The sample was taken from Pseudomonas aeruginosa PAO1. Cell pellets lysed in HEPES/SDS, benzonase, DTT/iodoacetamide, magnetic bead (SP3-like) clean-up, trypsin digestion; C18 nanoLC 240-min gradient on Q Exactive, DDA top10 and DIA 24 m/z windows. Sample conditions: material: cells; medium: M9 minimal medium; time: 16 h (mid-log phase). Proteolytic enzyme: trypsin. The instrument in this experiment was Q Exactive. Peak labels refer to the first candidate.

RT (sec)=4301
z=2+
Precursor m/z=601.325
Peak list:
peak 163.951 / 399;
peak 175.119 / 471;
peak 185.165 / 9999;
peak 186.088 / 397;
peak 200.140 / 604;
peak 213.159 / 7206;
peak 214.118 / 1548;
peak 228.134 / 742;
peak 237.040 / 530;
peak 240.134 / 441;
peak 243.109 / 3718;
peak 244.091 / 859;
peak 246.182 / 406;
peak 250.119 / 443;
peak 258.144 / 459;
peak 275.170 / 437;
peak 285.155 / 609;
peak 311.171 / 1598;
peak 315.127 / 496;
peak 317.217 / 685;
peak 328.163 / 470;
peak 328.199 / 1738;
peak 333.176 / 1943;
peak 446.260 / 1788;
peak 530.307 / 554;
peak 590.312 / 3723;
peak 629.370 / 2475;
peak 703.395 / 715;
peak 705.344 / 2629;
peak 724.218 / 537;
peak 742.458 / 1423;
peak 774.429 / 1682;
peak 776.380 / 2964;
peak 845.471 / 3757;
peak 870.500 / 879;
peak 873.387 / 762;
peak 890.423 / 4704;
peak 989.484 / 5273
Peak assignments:
ion	m/z
y3	333.176
y4	446.260
y6	590.312
y7	705.344
y8	776.380
y9	890.423
y10	989.484
b2	213.159
y2-18	258.144
y9-17	873.387
a2	185.165
internal NA	186.088
internal VN	214.118
internal ADG	244.091
internal VNA	285.155
Best candidate: VLVNADGSLGEK
Estimated confidence: 0.99
Close rivals: none close
Molecular formula: C51H88N14O19; Matched intensity: 64%; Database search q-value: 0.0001; Species: Pseudomonas aeruginosa; Precursor neutral mass: 1200.635 Da; Stretches of unproven order: V1-L2, G7-S8, G10-K12
Probably co-isolated: AGNIAAEGSIAVK, 2+, precursor 600.83. Ions: b3 243.109, y2 246.182, y3 317.217, y7 703.395, y8 774.429, y9 845.471